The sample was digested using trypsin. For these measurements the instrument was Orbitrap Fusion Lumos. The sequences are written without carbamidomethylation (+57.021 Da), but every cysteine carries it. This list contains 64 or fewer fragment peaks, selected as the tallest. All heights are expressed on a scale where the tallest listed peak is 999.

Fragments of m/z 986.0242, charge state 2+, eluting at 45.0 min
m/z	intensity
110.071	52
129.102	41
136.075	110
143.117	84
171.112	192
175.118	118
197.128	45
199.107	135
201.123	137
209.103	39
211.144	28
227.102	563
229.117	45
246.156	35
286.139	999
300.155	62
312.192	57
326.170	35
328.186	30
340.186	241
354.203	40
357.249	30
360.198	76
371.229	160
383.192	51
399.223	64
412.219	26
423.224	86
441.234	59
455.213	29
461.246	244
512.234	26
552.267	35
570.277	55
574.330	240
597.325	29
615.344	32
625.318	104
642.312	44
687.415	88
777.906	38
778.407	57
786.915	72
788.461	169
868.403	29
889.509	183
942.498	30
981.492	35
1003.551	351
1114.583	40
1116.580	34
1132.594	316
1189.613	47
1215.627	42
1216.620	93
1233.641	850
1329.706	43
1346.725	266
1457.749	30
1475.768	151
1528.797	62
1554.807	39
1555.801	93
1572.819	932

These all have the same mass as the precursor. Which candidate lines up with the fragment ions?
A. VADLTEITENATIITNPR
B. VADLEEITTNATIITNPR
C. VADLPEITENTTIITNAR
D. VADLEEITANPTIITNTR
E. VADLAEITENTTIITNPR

C

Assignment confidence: 99%
What each peak is: 143.117 a2; 171.112 b2; 175.118 y1; 199.107 int. PE-CO; 201.123 int. DL-CO; 211.144 int. LP; 227.102 int. PE; 229.117 int. DL; 246.156 y2; 286.139 b3; 300.155 int. ADL; 326.170 int. DLP; 340.186 int. LPE; 360.198 y3; 371.229 a4; 399.223 b4; 441.234 int. PEIT; 455.213 int. DLPE; 461.246 y4; 570.277 int. PEITE; 574.330 y5; 597.325 a6; 625.318 b6; 687.415 y6; 777.906 y14-H2O++; 778.407 y14-NH3++; 786.915 y14++; 788.461 y7; 889.509 y8; 1003.551 y9; 1114.583 y10-H2O; 1132.594 y10; 1215.627 y11-H2O; 1216.620 y11-NH3; 1233.641 y11; 1329.706 y12-NH3; 1346.725 y12; 1457.749 y13-H2O; 1475.768 y13; 1554.807 y14-H2O; 1555.801 y14-NH3; 1572.819 y14